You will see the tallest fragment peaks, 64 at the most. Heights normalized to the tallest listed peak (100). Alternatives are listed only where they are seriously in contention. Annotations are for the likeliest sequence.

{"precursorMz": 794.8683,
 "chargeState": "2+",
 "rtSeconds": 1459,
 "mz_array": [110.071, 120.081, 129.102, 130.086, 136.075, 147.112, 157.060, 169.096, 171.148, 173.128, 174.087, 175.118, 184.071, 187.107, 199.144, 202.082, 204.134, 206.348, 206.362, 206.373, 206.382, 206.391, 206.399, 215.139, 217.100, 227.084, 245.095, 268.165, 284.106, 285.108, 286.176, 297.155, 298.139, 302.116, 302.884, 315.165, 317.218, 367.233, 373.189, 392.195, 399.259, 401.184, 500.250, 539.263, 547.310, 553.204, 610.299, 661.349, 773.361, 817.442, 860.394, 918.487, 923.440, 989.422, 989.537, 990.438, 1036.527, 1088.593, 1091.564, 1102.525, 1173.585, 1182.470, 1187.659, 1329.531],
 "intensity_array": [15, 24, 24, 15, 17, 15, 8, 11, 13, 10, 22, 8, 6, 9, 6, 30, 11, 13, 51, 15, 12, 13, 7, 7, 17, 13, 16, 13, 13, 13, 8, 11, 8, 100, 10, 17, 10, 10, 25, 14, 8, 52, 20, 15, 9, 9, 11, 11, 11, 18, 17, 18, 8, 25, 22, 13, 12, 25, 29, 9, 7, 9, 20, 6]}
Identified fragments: 147.11 -> y1 +K, 923.44 -> y8, 1036.53 -> y9 +L, 1173.59 -> y10 +H, 285.11 -> b2 +[Delta:H(2)C(2)]-EE, 553.20 -> b4 +MH, 1182.47 -> b10, 1329.53 -> b11 +F, 129.10 -> y1-H2O, 130.09 -> y1-NH3, 110.07 -> immonium H, 120.08 -> immonium F
Putative IDs:
1) [Delta:H(2)C(2)]-EEMHLEDSANFIK (speculative, 35%)
Observed mass: 1587.722 Da

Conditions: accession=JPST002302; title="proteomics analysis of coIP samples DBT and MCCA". Organism of origin: Mus musculus. Conditions of this sample: genotype: wild type; treatment: IgG control pull-down. The proteins underwent trypsin digestion. Spectra were acquired by HCD fragmentation; the instrument was Q Exactive.